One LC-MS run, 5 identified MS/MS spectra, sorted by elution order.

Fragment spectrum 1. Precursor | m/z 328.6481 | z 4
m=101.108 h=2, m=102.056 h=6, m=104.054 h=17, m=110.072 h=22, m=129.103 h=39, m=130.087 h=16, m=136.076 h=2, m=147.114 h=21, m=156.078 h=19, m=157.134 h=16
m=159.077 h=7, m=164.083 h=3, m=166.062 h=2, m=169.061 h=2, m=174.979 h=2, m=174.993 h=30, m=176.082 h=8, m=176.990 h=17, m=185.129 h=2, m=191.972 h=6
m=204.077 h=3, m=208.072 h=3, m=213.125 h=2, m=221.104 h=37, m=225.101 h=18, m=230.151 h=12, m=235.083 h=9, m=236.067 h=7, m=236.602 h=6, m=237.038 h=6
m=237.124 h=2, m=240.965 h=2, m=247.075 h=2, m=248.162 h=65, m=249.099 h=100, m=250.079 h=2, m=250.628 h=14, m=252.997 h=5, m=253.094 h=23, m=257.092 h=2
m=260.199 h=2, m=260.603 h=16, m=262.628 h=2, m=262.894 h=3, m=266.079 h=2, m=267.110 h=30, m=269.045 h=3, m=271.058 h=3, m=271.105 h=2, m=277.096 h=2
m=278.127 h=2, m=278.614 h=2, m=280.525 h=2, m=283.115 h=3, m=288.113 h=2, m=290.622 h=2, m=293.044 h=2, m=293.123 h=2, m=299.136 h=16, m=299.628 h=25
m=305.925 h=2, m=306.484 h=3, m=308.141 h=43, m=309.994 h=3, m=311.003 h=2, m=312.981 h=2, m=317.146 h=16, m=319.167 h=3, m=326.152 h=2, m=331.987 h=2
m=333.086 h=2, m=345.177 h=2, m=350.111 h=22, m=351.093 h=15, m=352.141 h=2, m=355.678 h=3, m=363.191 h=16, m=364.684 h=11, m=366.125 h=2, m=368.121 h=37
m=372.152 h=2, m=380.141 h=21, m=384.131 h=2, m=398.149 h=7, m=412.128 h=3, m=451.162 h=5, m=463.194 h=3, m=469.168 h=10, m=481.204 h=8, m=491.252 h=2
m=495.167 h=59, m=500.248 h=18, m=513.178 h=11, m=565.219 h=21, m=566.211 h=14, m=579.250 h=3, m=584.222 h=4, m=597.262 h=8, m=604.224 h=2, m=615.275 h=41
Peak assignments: 101.108 = immonium K, 102.056 = a1, 104.054 = immonium M, 110.072 = immonium H, 129.103 = y1-H2O, 130.087 = y1-NH3, 147.114 = y1, 157.134 = internal AI-CO, 185.129 = internal AI, 225.101 = internal N[+0.9840]H-CO, 230.151 = y2-H2O, 247.075 = internal MD, 248.162 = y2, 249.099 = b2-H2O, 250.628 = y4++, 253.094 = internal N[+0.9840]H, 257.092 = b4++, 267.110 = b2, 299.136 = y5-H2O++, 299.628 = y5-NH3++, 308.141 = y5++, 345.177 = y3-H2O, 355.678 = y6-H2O++, 363.191 = y3, 364.684 = y6++, 368.121 = internal N[+0.9840]HD, 380.141 = b3-H2O, 398.149 = b3, 469.168 = internal N[+0.9840]HDT, 481.204 = internal IN[+0.9840]HD, 495.167 = b4-H2O, 500.248 = y4, 513.178 = b4, 566.211 = b5-H2O, 584.222 = b5, 597.262 = y5-H2O, 615.275 = y5
First choice: EHMDAIN[+0.9840]HDTK
Confidence: 0.99
Molecular formula: C53H82N16O21S; Protein match: Structural maintenance of chromosomes protein 3 (SMC3, Q9UQE7); Species: Homo sapiens

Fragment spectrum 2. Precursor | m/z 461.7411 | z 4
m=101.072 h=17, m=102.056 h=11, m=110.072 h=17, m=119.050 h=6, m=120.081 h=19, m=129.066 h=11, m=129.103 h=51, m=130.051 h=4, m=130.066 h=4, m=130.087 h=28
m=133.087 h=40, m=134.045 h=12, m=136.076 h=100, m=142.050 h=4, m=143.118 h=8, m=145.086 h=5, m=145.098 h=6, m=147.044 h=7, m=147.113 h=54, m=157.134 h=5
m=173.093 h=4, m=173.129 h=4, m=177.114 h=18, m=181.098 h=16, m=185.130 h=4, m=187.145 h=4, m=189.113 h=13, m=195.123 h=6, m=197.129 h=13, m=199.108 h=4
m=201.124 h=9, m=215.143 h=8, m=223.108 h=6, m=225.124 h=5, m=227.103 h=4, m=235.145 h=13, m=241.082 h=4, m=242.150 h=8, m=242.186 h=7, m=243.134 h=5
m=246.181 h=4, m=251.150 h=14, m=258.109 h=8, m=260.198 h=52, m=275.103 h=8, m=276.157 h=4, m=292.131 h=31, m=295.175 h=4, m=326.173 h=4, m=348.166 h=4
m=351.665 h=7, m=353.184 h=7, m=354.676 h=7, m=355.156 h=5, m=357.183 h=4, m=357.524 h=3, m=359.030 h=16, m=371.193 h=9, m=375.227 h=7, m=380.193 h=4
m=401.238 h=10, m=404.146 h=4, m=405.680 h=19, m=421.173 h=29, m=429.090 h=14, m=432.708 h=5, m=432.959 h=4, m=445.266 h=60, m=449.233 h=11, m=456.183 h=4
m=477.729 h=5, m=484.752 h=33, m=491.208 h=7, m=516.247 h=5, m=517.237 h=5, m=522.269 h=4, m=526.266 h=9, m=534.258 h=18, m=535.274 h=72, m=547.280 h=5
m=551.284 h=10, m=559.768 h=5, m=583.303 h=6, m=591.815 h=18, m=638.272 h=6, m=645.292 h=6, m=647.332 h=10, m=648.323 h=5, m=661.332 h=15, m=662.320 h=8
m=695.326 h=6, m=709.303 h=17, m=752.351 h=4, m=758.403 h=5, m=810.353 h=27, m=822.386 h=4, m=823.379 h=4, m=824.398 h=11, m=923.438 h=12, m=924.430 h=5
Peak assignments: 101.072 = immonium Q, 102.056 = immonium E, 110.072 = immonium H, 129.066 = internal AG, 129.103 = y1-H2O, 130.087 = y1-NH3, 136.076 = immonium Y, 145.098 = internal TA-CO, 147.113 = y1, 173.093 = internal TA, 225.124 = internal EL-H2O, 242.150 = internal LQ, 242.186 = y2-H2O, 243.134 = internal EL, 258.109 = internal QE, 260.198 = y2, 275.103 = b2-NH3, 292.131 = b2, 353.184 = internal QEL-H2O, 357.183 = y10+++, 371.193 = internal QEL, 375.227 = y3, 404.146 = b3-NH3, 421.173 = b3, 449.233 = y8++, 484.752 = y9++, 516.247 = b4-H2O, 517.237 = b4-NH3, 526.266 = y10-H2O++, 534.258 = b4, 535.274 = y10++, 547.280 = y5, 583.303 = y11-NH3++, 591.815 = y11++, 645.292 = b5-NH3, 647.332 = y12-NH3++, 662.320 = b5
First choice: YQELQITAGRHGDDLK
Confidence: 0.99
Molecular formula: C79H126N24O27; Protein match: Keratin, type II cytoskeletal 1b (KRT77, Q7Z794); Species: Homo sapiens

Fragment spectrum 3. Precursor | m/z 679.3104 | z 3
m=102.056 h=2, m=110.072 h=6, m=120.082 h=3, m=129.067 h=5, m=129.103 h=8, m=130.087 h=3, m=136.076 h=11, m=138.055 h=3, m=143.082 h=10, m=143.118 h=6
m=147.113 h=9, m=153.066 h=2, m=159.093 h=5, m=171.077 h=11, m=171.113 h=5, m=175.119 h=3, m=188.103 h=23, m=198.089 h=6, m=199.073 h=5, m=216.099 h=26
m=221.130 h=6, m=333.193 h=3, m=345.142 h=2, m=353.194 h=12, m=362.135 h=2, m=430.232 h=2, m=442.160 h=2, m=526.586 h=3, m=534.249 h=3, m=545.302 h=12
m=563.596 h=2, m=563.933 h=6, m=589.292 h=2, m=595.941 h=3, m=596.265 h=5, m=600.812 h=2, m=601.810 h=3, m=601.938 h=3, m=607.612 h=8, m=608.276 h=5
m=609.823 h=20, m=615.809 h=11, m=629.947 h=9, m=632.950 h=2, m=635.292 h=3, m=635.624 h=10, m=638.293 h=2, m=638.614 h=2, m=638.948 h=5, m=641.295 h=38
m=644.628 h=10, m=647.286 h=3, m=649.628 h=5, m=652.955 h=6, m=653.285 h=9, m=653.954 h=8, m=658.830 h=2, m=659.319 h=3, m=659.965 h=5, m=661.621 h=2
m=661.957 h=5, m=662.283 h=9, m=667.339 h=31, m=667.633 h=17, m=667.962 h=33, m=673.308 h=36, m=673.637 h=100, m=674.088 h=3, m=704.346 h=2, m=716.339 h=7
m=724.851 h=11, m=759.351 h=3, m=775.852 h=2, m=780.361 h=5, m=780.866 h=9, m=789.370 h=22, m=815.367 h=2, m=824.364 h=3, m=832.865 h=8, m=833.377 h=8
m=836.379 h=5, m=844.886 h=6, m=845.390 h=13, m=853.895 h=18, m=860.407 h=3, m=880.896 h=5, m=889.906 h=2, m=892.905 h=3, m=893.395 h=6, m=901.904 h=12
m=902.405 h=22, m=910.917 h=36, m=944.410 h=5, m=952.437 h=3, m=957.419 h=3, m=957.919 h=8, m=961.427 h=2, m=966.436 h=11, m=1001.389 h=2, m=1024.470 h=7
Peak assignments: 102.056 = immonium E, 175.119 = y1, 188.103 = a2, 198.089 = b2-H2O, 199.073 = b2-NH3, 216.099 = b2, 345.142 = internal TNE, 353.194 = y6++, 442.160 = b4-NH3, 545.302 = y9++, 600.812 = y10-H2O++, 607.612 = y15+++, 609.823 = y10++, 641.295 = y16+++, 658.830 = y11-NH3++, 667.339 = y11++, 673.308 = precursor-H2O+++, 673.637 = precursor-NH3+++, 716.339 = y12-NH3++, 724.851 = y12++, 780.361 = y13-H2O++, 780.866 = y13-NH3++, 789.370 = y13++, 844.886 = y14-H2O++, 845.390 = y14-NH3++, 853.895 = y14++, 901.904 = y15-H2O++, 902.405 = y15-NH3++, 910.917 = y15++, 952.437 = y16-H2O++, 961.427 = y16++
First choice: NTNEEDDEVREAMTRAR
Confidence: 0.99
Molecular formula: C78H130N28O34S; Protein match: Double-strand break repair protein MRE11 (MRE11, P49959); Species: Homo sapiens

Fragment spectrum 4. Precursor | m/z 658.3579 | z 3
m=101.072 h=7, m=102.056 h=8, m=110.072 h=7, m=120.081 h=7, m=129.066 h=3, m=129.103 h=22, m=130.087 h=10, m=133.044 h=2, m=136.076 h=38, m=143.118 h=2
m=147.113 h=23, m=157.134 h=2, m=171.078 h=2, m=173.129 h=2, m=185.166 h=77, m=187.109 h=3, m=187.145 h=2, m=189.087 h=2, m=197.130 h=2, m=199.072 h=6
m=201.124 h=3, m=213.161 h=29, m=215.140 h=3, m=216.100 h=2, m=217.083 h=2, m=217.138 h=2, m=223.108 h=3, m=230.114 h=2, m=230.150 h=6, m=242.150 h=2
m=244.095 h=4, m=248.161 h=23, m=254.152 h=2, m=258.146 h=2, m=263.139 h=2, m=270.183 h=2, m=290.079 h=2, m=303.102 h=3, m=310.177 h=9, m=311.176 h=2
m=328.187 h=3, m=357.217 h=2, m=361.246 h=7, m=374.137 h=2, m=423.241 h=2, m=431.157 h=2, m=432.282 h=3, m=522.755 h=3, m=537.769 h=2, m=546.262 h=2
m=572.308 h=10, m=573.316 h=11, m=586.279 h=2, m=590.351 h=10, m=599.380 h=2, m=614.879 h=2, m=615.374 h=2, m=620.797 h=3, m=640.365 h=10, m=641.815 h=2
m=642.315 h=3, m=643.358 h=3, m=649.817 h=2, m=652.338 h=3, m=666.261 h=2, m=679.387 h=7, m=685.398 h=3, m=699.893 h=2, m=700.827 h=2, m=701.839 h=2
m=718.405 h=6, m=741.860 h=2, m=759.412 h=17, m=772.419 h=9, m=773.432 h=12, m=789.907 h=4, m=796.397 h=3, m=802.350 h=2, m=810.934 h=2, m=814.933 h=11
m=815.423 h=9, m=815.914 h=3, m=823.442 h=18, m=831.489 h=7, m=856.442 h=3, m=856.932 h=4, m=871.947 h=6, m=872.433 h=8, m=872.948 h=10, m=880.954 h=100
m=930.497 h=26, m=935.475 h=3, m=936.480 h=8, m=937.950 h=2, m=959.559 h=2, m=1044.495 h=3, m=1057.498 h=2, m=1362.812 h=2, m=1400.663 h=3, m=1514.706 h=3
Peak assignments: 101.072 = immonium Q, 102.056 = immonium E, 129.103 = y1-H2O, 130.087 = y1-NH3, 133.044 = immonium C(cam), 147.113 = y1, 185.166 = a2, 187.145 = internal IT-CO, 197.130 = internal IT-H2O, 213.161 = b2, 215.140 = internal IT, 216.100 = internal QS, 230.114 = internal SAA, 230.150 = y2-H2O, 242.150 = internal LQ, 244.095 = internal DQ, 248.161 = y2, 290.079 = internal C[+57.0215]E, 310.177 = b3-H2O, 328.187 = b3, 357.217 = internal AAIT, 361.246 = y3, 432.282 = y4, 590.351 = y6, 614.879 = y11++, 679.387 = y12++, 718.405 = y7, 759.412 = y13++, 814.933 = y14-NH3++, 823.442 = y14++, 831.489 = y8, 871.947 = y15-H2O++, 872.433 = y15-NH3++, 880.954 = y15++, 930.497 = y16++, 959.559 = y9
First choice: IVDQC[+57.0215]ERLQLQSAAITK
Confidence: 0.99
Molecular formula: C83H145N25O28S; Protein match: B box and SPRY domain-containing protein (BSPRY, Q5W0U4); Species: Homo sapiens

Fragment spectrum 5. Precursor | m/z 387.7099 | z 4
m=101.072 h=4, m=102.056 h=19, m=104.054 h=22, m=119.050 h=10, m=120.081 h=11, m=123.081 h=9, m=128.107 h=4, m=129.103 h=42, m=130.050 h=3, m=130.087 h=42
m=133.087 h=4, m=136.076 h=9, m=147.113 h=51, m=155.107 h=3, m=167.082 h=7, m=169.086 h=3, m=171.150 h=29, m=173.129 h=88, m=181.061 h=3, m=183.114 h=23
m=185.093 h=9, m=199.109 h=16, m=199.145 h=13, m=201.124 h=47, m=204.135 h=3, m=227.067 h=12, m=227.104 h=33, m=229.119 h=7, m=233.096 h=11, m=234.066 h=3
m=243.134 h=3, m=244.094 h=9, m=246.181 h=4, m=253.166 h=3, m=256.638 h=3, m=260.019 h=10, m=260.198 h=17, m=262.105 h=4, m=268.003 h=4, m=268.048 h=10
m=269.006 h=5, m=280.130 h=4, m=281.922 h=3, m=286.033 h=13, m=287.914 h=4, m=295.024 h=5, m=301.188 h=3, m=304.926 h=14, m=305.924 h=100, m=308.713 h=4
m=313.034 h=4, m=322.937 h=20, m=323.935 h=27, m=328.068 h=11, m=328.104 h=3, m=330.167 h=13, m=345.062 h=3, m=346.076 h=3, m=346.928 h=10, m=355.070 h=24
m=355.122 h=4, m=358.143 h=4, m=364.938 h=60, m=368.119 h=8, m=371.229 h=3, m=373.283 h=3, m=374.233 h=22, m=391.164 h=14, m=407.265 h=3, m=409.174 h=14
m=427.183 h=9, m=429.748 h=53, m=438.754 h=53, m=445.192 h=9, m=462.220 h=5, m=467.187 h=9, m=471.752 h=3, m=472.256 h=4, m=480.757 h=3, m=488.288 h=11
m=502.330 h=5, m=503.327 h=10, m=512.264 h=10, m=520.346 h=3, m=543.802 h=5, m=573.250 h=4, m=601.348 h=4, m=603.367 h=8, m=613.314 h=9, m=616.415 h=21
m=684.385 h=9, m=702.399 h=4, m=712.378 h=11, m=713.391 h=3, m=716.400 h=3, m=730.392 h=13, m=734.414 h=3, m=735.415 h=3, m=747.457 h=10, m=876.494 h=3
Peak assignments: 101.072 = immonium Q, 102.056 = immonium E, 104.054 = immonium M, 129.103 = y1-H2O, 130.087 = y1-NH3, 147.113 = y1, 173.129 = a2, 183.114 = b2-H2O, 201.124 = b2, 246.181 = y2, 308.713 = y5++, 330.167 = b3, 374.233 = y6++, 427.183 = b4-H2O, 429.748 = y7-H2O++, 438.754 = y7++, 445.192 = b4, 488.288 = y8++, 503.327 = y4, 543.802 = y9-NH3++, 573.250 = b5, 616.415 = y5, 747.457 = y6, 876.494 = y7
First choice: SLEDQVEMLRTVK
Confidence: 0.99
Molecular formula: C65H114N18O23S; Protein match: Glucosidase 2 subunit beta (PRKCSH, P14314); Species: Homo sapiens

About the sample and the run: The sample derives from Homo sapiens. Sample conditions: material: colorectal tissue, microdissected cells (FFPE); clinical group: adenoma. The proteins underwent trypsin digestion. Fragmentation | HCD.